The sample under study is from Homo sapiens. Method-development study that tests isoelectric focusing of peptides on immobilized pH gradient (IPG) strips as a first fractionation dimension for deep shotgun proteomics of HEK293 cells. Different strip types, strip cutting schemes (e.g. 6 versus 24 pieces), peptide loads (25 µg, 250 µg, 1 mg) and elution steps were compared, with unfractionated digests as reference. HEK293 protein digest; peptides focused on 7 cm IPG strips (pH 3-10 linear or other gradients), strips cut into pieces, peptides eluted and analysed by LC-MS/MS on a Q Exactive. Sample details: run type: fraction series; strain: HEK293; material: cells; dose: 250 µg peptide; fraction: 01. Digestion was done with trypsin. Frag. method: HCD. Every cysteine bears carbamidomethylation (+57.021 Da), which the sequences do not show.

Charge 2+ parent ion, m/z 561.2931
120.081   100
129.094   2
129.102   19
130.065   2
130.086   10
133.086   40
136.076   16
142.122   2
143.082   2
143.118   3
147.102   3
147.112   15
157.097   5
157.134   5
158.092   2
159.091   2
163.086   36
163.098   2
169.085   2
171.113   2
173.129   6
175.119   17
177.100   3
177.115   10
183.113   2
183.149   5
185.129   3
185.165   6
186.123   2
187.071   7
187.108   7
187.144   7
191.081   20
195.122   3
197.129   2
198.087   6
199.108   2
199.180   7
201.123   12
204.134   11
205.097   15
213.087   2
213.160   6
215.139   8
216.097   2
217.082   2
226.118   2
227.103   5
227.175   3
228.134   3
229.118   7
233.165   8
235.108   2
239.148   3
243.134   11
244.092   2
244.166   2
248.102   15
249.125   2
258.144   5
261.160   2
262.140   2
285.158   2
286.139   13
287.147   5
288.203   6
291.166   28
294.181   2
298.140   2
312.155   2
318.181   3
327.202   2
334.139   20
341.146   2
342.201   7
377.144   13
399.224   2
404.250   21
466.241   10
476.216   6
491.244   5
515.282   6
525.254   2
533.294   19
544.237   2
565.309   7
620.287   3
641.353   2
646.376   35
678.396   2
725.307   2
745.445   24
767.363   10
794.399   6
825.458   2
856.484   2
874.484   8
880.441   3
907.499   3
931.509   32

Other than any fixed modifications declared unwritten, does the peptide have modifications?
Yes, the peptide is modified: carbamylation on the N-terminus.

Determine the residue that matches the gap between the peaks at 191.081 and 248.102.
The gap comes to 57.021. The residue that fits is glycine (G), residue mass 57.021.

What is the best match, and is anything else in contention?
(+43.01)-FGEVLEISGK, 99%

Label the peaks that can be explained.
120.081: imm. F
129.102: y1-H2O+
130.086: y1-NH3+
147.112: y1+
163.086: a1+
173.129: IS-CO internal
183.113: IS-H2O internal
185.165: VL-CO internal
186.123: y2-H2O+
187.071: GE internal
187.108: y2-NH3+
191.081: b1+
201.123: IS internal
204.134: y2+
213.160: VL internal
215.139: LE-CO internal
229.118: EV internal
243.134: LE internal
248.102: b2+
258.144: y5-H2O++
286.139: GEV internal
291.166: y3+
342.201: EVL internal
377.144: b3+
399.224: GEVL internal
404.250: y4+
476.216: b4+
515.282: y5-H2O+
533.294: y5+
646.376: y6+
745.445: y7+
856.484: y8-H2O+
874.484: y8+
931.509: y9+

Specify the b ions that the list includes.
b1, b2, b3 and b4.

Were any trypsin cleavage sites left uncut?
None.

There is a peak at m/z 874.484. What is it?
The ion at m/z 874.484 is y8+, corresponding to the last 8 residues (EVLEISGK), charge 1+.